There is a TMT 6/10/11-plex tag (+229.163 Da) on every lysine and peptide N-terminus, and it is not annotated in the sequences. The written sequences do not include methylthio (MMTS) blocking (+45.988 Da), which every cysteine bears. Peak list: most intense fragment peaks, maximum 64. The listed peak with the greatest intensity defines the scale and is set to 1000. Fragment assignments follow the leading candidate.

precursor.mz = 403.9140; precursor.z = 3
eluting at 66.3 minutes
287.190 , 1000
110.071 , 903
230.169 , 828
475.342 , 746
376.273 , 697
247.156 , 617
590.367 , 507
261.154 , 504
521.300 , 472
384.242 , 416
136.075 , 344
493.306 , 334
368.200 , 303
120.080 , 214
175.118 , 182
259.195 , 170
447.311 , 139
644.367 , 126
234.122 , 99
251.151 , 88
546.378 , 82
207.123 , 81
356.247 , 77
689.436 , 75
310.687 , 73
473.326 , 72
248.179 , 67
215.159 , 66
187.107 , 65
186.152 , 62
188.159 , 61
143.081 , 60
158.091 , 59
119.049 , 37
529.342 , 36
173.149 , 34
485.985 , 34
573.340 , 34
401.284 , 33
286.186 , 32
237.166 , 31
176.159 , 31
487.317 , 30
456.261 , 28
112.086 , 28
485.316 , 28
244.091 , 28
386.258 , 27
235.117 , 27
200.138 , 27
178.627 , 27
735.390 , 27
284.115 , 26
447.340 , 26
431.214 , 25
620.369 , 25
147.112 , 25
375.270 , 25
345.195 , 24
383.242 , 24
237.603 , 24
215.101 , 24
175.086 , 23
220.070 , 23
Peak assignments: 287.19 (b1); 110.07 (imm(H)); 230.17 (intact tag); 475.34 (y2); 376.27 (y1); 590.37 (y3); 261.15 (b3²⁺); 521.30 (b3); 384.24 (b2); 493.31 (a3); 368.20 (b5²⁺); 259.20 (a1); 207.12 (int. PH-CO); 356.25 (a2); 689.44 (y4); 310.69 (b4²⁺); 187.11 (int. VD-CO); 573.34 (y3-NH3); 235.12 (int. PH); 735.39 (b5); 620.37 (b4); 215.10 (int. VD)
Possible identities:
1. GPHVDVK (prob. 99%)
Theoretical neutral mass: 1208.7283 Da | Mass error: -6.7 ppm | Intensity explained: 71% | Bonds covered: 6 of 6 | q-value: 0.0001 | Precursor neutral mass: 1208.720 Da

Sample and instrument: The study covers Mus musculus and Rattus norvegicus. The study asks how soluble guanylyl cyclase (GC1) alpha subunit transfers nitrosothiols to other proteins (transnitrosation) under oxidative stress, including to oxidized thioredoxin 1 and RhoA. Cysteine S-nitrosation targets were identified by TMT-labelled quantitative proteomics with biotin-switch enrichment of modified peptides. Proteolytic enzyme: trypsin. The spectra were recorded on Q Exactive HF.